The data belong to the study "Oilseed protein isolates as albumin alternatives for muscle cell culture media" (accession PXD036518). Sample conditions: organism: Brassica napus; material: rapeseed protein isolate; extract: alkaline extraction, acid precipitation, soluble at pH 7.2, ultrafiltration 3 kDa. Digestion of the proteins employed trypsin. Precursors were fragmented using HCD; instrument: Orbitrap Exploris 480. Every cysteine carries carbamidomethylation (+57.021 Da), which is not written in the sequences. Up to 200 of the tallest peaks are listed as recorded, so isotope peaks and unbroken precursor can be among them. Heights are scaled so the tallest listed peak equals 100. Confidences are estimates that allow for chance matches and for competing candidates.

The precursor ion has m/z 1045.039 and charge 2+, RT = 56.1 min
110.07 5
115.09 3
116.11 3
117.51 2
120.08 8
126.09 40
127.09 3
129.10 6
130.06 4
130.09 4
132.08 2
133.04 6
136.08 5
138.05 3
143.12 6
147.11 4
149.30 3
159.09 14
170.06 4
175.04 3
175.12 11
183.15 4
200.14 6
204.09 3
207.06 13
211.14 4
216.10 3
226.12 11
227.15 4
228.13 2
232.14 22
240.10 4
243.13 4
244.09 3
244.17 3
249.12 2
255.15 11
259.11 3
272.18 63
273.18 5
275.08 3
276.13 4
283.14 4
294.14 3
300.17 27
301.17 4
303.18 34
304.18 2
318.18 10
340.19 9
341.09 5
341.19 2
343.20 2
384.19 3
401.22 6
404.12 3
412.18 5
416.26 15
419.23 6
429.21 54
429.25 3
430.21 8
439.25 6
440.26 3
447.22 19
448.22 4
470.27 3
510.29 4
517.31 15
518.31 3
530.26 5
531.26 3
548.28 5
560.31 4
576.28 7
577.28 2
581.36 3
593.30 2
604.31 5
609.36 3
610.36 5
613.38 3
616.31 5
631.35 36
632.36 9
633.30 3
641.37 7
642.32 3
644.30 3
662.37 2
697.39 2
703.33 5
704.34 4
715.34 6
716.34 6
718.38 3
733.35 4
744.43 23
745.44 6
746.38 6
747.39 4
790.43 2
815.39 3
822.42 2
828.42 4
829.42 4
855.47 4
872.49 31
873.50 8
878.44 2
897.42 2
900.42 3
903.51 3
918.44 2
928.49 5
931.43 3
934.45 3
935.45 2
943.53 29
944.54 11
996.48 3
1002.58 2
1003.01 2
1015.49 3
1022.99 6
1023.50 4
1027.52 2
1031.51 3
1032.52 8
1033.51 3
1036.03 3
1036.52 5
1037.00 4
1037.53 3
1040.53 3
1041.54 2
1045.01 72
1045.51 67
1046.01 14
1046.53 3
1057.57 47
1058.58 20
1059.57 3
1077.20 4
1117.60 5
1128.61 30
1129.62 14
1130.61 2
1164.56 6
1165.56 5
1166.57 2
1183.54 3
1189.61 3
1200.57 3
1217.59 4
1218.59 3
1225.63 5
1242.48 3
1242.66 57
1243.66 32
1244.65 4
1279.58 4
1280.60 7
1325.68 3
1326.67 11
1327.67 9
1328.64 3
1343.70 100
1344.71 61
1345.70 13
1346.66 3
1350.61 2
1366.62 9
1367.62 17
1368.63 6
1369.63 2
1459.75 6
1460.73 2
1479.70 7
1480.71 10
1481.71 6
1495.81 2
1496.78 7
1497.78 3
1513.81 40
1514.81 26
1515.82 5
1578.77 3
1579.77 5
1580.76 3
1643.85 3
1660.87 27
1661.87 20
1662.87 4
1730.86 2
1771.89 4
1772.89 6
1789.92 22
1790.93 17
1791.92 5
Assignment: WIEFK[Acetyl]TNANAQINTLAGR (90%)
Chemical formula: C93H145N27O28; Explained intensity: 65%; Bond coverage: 16 of 17; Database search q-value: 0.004; Observed mass: 2088.063 Da; Residues whose order the peaks leave open: W1-I2
What each peak is: 1343.70 is y13+ | 272.18 is a2+ | 1344.71 is y13+ 13C | 1242.66 is y12+ | 429.21 is b3+ | 1057.57 is y10+ | 1513.81 is y14+ | 126.09 is K(ac)-NH3 immonium | 631.35 is y6+ | 303.18 is y3+ | 1243.66 is y12+ 13C | 872.49 is y8+ | 1128.61 is y11+ | 943.53 is y9+ | 1660.87 is y15+ | 300.17 is b2+ | 1514.81 is y14+ 13C | 744.43 is y7+ | 232.14 is y2+ | 1789.92 is y16+ | 1058.58 is y10+ 13C | 1661.87 is y15+ 13C | 447.22 is int(EFK[Acetyl]) | 1790.93 is y16+ 13C | 416.26 is y4+ | 517.31 is y5+ | 159.09 is W immonium | 1129.62 is y11+ 13C | 1345.70 is y13+ 13C2 | 175.12 is y1+ | 1326.67 is y13-NH3+ | 944.54 is y9+ 13C | 318.18 is int(FK[Acetyl]) | 632.36 is y6+ 13C | 1327.67 is y13-NH3+ 13C | 120.08 is F immonium | 873.50 is y8+ 13C | 1032.52 is b8+ | 430.21 is b3+ 13C | 1496.78 is y14-NH3+ | 576.28 is b4+ | 401.22 is a3+ | 1772.89 is y16-NH3+ | 745.44 is y7+ 13C | 143.12 is K(ac) immonium | 746.38 is b5+ | 419.23 is int(FK[Acetyl]T) | 273.18 is a2+ 13C | 1515.82 is y14+ 13C2 | 1791.92 is y16+ 13C2 | 1225.63 is y12-NH3+ | 1771.89 is y16-H2O+ | 829.42 is b6-H2O+ | 301.17 is b2+ 13C | 1662.87 is y15+ 13C2 | 747.39 is b5+ 13C | 1244.65 is y12+ 13C2 | 448.22 is int(EFK[Acetyl]) 13C | 1217.59 is b10+ | 855.47 is y8-NH3+ | 560.31 is int(IEFK[Acetyl]) | 243.13 is int(IE) | 1497.78 is y14-NH3+ 13C | 127.09 is K(ac)-NH3 immonium 13C | 1328.64 is b11-NH3+ | 1643.85 is y15-NH3+ | 216.10 is int(TN) | 1200.57 is b10-NH3+ | 1325.68 is y13-H2O+ | 1015.49 is b8-NH3+ | 1218.59 is b10+ 13C | 228.13 is int(IN) | 304.18 is y3+ 13C | 343.20 is int(TLAG) | 1495.81 is y14-H2O+ | 822.42 is y15-NH3++ | 577.28 is b4+ 13C